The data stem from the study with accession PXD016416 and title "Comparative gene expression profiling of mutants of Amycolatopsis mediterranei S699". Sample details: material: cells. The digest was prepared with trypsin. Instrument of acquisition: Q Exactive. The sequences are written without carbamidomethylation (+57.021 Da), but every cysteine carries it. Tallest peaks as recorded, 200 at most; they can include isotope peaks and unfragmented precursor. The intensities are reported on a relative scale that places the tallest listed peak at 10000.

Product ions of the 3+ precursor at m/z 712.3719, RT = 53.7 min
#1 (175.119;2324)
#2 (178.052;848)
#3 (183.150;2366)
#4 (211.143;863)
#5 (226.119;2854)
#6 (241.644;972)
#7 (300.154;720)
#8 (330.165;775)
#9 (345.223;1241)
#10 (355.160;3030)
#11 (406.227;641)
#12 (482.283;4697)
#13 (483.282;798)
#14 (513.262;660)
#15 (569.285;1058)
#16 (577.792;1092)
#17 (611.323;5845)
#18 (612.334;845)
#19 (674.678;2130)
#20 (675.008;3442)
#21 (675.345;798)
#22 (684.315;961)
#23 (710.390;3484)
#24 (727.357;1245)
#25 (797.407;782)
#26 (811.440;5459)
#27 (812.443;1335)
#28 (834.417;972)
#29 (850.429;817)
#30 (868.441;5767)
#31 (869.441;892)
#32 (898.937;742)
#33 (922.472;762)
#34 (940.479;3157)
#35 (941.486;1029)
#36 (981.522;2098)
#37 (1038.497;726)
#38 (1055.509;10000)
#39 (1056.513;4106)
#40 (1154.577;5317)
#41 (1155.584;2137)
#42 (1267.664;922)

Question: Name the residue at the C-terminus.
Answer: R, that is, arginine.

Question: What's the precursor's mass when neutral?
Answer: Taking the proton mass 1.00728 off the m/z and then multiplying by 3 gives 2134.094 Da.

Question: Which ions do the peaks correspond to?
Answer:
175.12 y1 +R
345.22 y3 +AV
482.28 y4 +H
241.64 y4++
611.32 y5 +E
710.39 y6 +V
811.44 y7 +T
406.23 y7++
940.48 y8 +E
1055.51 y9 +D
1154.58 y10 +V
577.79 y10++
1267.66 y11 +L
727.36 y13++ +DA
834.42 y15++ +TL
898.94 y16++ +E
674.68 y18+++ +PQ
211.14 b2 +LP
569.29 b5 +QET
797.41 b7 +LD
868.44 b8 +A
981.52 b9 +L
922.47 y8-H2O
1038.50 y9-NH3
850.43 b8-H2O
183.15 a2
226.12 int. PQ
300.15 int. LDA
330.17 int. TLD
355.16 int. PQE
684.32 int. PQETLD
483.28 y4 M+1
675.01 y18+++ M+1
675.35 y18+++ M+2
812.44 y7 M+1
869.44 b8 M+1
941.49 y8 M+1
1056.51 y9 M+1
1155.58 y10 M+1

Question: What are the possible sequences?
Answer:
  LPQETLDALVDETVEHAVR, probability 99%